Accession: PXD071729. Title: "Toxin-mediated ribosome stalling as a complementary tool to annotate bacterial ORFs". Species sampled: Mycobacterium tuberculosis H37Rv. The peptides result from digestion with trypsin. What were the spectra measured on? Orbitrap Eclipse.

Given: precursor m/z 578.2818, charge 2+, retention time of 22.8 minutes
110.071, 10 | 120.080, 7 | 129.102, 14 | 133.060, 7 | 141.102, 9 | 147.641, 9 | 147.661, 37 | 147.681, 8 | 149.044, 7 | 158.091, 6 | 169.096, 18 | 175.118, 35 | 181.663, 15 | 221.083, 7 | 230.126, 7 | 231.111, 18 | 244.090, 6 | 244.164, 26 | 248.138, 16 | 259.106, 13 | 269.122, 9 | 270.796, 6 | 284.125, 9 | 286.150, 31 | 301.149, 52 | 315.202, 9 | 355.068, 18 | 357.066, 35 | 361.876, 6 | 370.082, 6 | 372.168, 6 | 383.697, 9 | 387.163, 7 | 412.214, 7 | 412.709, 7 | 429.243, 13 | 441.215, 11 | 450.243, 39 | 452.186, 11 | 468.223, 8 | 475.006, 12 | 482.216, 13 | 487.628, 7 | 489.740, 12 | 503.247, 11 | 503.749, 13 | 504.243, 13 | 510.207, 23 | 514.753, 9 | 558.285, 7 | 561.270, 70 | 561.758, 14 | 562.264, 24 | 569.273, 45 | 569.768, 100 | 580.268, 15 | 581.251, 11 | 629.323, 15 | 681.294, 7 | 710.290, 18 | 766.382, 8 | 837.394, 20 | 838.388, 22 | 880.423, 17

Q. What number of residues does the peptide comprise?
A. Length: 11 residues.

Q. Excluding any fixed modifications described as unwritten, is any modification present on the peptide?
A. No, none to report.

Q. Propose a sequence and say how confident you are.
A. QFGGHAEKPAN (99%)

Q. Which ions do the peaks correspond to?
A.
110.07	imm(H)
120.08	imm(F)
133.06	y1+
141.10	int. PA-CO
169.10	int. PA
248.14	a2+
259.11	b2-NH3+
284.13	y3-NH3+
301.15	y3+
372.17	b4-H2O+
383.70	y7++
429.24	y4+
468.22	b9-NH3++
503.25	b10-H2O++
503.75	b10-H2O++ isotope
510.21	b5-NH3+
558.29	y5+
569.27	parent-H2O++
569.77	parent-NH3++
629.32	y6+
710.29	b7-NH3+
766.38	y7+
837.39	b8-H2O+
838.39	b8-NH3+
880.42	y9+